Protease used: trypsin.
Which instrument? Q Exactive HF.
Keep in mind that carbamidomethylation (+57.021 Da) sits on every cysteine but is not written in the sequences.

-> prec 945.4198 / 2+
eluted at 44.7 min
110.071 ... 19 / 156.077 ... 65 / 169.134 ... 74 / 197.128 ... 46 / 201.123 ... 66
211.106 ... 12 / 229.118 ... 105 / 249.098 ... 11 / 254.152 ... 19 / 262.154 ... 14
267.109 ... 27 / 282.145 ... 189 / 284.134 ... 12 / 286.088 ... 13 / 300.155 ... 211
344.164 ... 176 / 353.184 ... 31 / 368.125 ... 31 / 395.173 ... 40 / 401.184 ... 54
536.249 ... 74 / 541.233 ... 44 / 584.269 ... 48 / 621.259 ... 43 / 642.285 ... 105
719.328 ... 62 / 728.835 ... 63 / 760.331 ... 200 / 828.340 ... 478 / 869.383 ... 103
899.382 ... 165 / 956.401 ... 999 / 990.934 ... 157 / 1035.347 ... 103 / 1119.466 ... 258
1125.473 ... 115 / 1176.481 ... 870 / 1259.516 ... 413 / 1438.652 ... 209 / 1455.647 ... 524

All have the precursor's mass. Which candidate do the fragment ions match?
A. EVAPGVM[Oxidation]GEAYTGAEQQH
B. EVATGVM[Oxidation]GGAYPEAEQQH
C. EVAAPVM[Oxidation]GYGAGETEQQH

Choice C, EVAAPVM[Oxidation]GYGAGETEQQH.

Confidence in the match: 0.99
Assignments:
- y9, 956.401
- y11, 1176.481
- y14-CH4SO, 1455.647
- y7, 828.340
- y12-CH4SO, 1259.516
- y10, 1119.466
- b3, 300.155
- y14(2+), 760.331
- b3-H2O, 282.145
- PVM[Oxidation] internal, 344.164
- y8, 899.382
- y5, 642.285
- b2, 229.118
- PV-CO internal, 169.134
- a2, 201.123
- y1, 156.077
- PVM[Oxidation]G internal, 401.184
- PV internal, 197.128
- y4, 541.233
- y3-NH3, 395.173
- M[Oxidation]GY internal, 368.125
- b4-H2O, 353.184
- y2-NH3, 267.109
- immonium H, 110.071
- y2, 284.134
- b2-H2O, 211.106